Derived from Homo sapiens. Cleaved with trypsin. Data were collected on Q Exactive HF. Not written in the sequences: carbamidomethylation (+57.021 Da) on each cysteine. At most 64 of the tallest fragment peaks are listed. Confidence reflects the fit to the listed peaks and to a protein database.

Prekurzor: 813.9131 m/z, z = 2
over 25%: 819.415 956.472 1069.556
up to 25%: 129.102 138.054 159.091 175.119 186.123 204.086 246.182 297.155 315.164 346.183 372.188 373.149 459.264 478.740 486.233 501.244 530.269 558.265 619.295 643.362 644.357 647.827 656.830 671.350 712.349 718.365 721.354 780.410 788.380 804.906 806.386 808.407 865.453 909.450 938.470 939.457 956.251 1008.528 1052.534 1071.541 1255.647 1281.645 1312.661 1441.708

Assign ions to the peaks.
y1 at 175.119, y3 at 346.183, y4 at 459.264, y5 at 619.295, y6 at 718.365, y7 at 819.415, y8 at 956.472, y8²⁺ at 478.740, y9 at 1069.556, y10 at 1255.647, y11 at 1312.661, y11²⁺ at 656.830, y12 at 1441.708, y12²⁺ at 721.354, b2 at 186.123, b3 at 315.164, b4 at 372.188, b5 at 558.265, b6 at 671.350, b7 at 808.407, b8 at 909.450, b9 at 1008.528, b11 at 1281.645, y8-H2O at 938.470, y8-NH3 at 939.457, y9-NH3 at 1052.534, y11-H2O²⁺ at 647.827, y12-H2O²⁺ at 712.349, b3-H2O at 297.155, a5 at 530.269, a7 at 780.410, precursor-H2O²⁺ at 804.906, int(EGW) at 373.149, int(EGWI) at 486.233, int(KEGW) at 501.244, imm. W at 159.091

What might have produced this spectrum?
GKEGWIHTVCINGR - very high